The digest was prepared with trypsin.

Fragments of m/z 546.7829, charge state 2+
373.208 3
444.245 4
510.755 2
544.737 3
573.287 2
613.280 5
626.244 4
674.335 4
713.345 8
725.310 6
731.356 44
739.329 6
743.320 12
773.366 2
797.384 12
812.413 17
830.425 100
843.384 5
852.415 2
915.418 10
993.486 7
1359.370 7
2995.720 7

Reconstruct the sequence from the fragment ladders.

The neutral mass calculated from the precursor m/z 546.7829 and charge 2+ is 1091.551 Da.

y ions in order from the C-terminus, measured from water plus a proton (19.018):
y? 373.208: +354.190 = an open gap
y? 444.245: +71.037 = A
y? 573.287: +129.042 = E
y? 674.335: +101.048 = T
y? 731.356: +57.021 = G
y? 830.425: +99.069 = V
y? 993.486: +163.061 = Y
Going from the last y ion to the whole peptide (MH+): 99.07 = V

From these steps alone: VYVGTEA<354.190>.

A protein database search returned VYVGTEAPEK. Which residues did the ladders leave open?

PEK accounts for the 354.190 gap (calc. 354.190).
Its calculated mass is 1091.550 Da, and the precursor gives 1091.551.

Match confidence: firm, 99%
What each peak is:
373.208	y_3 +PEK
444.245	y_4 +A
573.287	y_5 +E
674.335	y_6 +T
731.356	y_7 +G
830.425	y_8 +V
993.486	y_9 +Y
713.345	y_7-H2O
812.413	y_8-H2O